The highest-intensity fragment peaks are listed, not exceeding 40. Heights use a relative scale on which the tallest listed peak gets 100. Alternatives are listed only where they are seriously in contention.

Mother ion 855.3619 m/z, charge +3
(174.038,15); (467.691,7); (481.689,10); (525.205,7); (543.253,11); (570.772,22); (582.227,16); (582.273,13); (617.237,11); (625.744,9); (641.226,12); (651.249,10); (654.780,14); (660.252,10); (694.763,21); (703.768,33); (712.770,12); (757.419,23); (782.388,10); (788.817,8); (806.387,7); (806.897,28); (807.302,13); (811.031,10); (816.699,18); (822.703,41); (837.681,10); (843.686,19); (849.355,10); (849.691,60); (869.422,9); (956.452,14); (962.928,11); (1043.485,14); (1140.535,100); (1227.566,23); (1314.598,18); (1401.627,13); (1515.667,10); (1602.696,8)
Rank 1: DTTRS(ph)PSHSNSSSPSSSSLSSSSSK [0.80]; alternatively DT(ph)TRSPSHSNSSSPSSSSLSSSSSK [0.10]; alternatively DTT(ph)RSPSHSNSSSPSSSSLSSSSSK [0.10]
The fragments leave the site open.
Neutral mass: 2563.064 Da
Assignments, taking the likeliest candidate: 582.273 is y6, 782.388 is y8, 869.422 is y9, 956.452 is y10, 1043.485 is y11, 1140.535 is y12, 570.772 is y12²⁺, 1227.566 is y13, 1314.598 is y14, 1401.627 is y15, 1515.667 is y16, 1602.696 is y17, 641.226 is b5, 481.689 is b8²⁺, 525.205 is b9²⁺, 582.227 is b10²⁺, 625.744 is b11²⁺, 712.770 is b13²⁺, 543.253 is b5-H3PO4, 807.302 is b7-H2O, 660.252 is b12-H2O²⁺, 703.768 is b13-H2O²⁺, 822.703 is precursor-H3PO4³⁺, 849.355 is precursor-H2O³⁺, 849.691 is precursor-NH3³⁺

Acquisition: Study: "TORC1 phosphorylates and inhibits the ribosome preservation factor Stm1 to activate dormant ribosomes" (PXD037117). Species listed for the study: Saccharomyces cerevisiae and Homo sapiens. Acquisition instrument: Orbitrap Fusion Lumos.